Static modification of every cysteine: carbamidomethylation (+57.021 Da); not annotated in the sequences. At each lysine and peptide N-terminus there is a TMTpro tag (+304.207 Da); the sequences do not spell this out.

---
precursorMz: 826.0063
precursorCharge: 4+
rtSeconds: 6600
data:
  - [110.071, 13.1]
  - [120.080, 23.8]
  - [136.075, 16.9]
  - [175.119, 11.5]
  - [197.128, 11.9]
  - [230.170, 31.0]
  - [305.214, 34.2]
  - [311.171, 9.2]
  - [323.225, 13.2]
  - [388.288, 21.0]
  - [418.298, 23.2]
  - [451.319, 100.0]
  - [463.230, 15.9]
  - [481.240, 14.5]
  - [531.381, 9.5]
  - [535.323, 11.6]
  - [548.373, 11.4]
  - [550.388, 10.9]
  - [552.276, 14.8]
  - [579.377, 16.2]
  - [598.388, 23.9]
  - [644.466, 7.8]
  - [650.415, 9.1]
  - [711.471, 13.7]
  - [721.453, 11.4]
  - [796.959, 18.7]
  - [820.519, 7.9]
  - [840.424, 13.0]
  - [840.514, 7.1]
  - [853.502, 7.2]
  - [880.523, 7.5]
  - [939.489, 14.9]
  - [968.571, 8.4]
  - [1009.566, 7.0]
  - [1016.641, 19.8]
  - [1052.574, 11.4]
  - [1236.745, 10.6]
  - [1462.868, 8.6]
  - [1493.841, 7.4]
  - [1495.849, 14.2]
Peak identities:
y1 451.32
y2 579.38
y3 650.42
y4 721.45
y5 820.52
y7 1016.64
b5 1236.75
b8 2+ 796.96
b9 2+ 853.50
imm F 120.08
whole tag 305.21
ID: KELQELNELFKPVVAAQK (confidence 0.99)
PTMs: only the fixed ones
Elemental formula: C127[13C]28H258N28[15N]8O40
Mass error: -0.1 ppm
Share of listed intensity explained: 40%
Bonds covered: 9 of 17
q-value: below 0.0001
Taxon: Mus musculus
Measured neutral mass: 3299.996 Da

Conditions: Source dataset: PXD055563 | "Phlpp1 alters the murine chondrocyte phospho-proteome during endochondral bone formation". Taxonomy: Mus musculus. Recorded for this sample: material: chondrocytes; extract: total protein (unenriched); fraction: 06. Protease used: trypsin. The spectra were recorded on Orbitrap Fusion Lumos.